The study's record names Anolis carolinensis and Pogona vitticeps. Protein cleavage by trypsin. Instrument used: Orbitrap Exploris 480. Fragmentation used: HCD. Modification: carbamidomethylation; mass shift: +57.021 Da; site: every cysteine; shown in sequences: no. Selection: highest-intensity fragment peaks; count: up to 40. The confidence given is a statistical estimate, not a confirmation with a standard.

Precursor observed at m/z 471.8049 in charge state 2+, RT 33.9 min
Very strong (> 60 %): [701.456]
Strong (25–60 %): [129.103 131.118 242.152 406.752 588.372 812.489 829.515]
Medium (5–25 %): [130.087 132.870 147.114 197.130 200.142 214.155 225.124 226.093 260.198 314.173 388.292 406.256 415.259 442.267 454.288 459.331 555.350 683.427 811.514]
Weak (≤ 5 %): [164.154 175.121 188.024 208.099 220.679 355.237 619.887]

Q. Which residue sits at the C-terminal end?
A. K = lysine.

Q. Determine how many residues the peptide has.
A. 8 residues.

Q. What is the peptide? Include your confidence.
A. IQLEAKIK, probability 99%

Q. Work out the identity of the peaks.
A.
m/z 701.46: y6
m/z 242.15: b2
m/z 129.10: y1-H2O
m/z 829.52: y7
m/z 406.75: y7-NH3++
m/z 588.37: y5
m/z 812.49: y7-NH3
m/z 200.14: int(AK)
m/z 406.26: y7-H2O++
m/z 225.12: b2-NH3
m/z 459.33: y4
m/z 147.11: y1
m/z 442.27: int(LEAK)
m/z 388.29: y3
m/z 260.20: y2
m/z 314.17: int(LEA)
m/z 130.09: y1-NH3
m/z 415.26: y7++
m/z 811.51: y7-H2O
m/z 214.16: a2
m/z 355.24: b3

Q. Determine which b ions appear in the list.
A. b2 and b3.

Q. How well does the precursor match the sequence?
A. Since the calculated m/z is 471.8028, the error works out to +4.5 ppm.

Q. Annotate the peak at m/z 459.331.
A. That's y4 at m/z 459.331, in other words the last 4 residues (AKIK), charge 1+.